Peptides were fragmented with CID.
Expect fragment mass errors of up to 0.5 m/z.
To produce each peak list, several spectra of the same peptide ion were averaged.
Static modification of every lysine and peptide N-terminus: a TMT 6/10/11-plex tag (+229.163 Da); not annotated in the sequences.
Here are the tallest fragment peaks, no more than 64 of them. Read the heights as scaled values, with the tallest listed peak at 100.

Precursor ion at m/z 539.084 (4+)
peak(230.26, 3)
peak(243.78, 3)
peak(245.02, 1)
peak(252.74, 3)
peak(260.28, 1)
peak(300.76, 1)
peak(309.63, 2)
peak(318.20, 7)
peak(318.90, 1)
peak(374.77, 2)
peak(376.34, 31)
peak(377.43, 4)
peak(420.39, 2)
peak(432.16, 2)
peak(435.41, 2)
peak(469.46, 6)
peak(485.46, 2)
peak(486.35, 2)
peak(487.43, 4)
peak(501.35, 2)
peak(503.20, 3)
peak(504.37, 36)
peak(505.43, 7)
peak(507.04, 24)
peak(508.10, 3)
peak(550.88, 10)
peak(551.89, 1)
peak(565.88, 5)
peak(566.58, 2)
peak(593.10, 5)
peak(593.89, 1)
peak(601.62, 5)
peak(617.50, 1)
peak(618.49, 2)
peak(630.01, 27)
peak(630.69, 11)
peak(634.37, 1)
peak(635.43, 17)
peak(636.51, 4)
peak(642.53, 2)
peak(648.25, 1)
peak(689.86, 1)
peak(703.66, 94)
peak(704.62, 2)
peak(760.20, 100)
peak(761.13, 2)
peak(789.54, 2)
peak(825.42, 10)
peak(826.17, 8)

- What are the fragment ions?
  - b10^2, 760.20
- b9^2, 703.66
- y2, 504.37
- y1, 376.34
- b8^2, 630.01
- y3, 635.43
- b11^2, 825.42
- y2+i, 505.43
- y3^2, 318.20
- b7^2, 601.62
- b6^2, 565.88
- y3+i, 636.51
- y1+i, 377.43
- y2-NH3, 487.43
- y2^2, 252.74
- y3-NH3, 618.49

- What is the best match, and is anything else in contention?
  1. YLKPAVAGFLMQK, secure

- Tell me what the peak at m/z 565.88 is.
  m/z 565.88 represents b6^2, namely the first 6 residues (YLKPAV), charge 2+.

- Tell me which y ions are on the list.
  y1, y2 and y3.